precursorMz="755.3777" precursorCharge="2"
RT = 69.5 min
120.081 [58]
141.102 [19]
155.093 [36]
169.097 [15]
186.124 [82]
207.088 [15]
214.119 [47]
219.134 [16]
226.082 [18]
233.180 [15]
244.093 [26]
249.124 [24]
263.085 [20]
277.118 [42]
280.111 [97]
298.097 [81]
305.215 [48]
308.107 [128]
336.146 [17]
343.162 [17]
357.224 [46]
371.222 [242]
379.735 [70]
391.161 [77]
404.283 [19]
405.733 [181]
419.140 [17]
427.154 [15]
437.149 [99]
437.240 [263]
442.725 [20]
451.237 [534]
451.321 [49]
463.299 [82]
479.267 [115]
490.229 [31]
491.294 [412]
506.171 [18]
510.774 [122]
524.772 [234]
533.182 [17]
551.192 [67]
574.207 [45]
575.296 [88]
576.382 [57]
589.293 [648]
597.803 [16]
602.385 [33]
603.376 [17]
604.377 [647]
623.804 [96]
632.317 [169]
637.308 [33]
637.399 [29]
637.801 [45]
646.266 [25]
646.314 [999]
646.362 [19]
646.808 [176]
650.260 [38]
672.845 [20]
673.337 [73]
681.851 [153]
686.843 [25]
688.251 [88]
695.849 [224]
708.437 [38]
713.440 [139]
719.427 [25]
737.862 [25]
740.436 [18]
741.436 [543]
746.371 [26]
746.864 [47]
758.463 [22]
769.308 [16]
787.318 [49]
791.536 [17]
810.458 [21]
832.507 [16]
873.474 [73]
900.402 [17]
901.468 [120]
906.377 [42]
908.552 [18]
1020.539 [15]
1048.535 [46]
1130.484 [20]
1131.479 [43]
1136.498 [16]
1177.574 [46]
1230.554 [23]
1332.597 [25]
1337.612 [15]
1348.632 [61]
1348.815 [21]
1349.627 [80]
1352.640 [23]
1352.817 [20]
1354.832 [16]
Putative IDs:
1. (tmtpro)-WIHC(cam)FENVT: 99%
Formula: C63[13C]7H101N15[15N]2O18S
Monoisotopic mass: 1508.7407 Da
Intensity explained: 67%
Ions assigned: immonium F (120.081), internal NV-CO (186.124), internal NV (214.119), y2+ (219.134), internal EN-H2O (226.082), internal EN (244.093), internal FE-CO (249.124), internal FE (277.118), internal C(cam)F-CO (280.111), internal HC(cam) (298.097), cleaved tag (305.215), internal C(cam)F (308.107), internal ENV (343.162), internal FEN (391.161), internal C(cam)FE-H2O (419.140), internal C(cam)FE (437.149), b4++ (451.237), a1+ (463.299), internal FENV (490.229), b1+ (491.294), b5++ (524.772), internal C(cam)FEN (551.192), internal HC(cam)FE (574.207), a2+ (576.382), b6++ (589.293), b2+ (604.377), b7-H2O++ (637.308), b7-NH3++ (637.801), b7++ (646.314), b8-H2O++ (686.843), b8++ (695.849), a3+ (713.440), b3+ (741.436), precursor-H2O++ (746.371), precursor-NH3++ (746.864), a4+ (873.474), b4+ (901.468), y7+ (906.377), a5+ (1020.539), b5+ (1048.535), b6+ (1177.574)

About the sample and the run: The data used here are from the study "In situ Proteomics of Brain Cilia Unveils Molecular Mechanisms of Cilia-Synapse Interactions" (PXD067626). Species of origin: Mus musculus. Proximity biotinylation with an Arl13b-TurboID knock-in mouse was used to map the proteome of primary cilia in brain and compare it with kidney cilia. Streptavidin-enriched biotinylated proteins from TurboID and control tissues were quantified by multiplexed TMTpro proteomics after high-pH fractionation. Sample details: extract: streptavidin-enriched biotinylated proteins; fraction: fraction 8. The protease used was trypsin. Ions fragmented via HCD.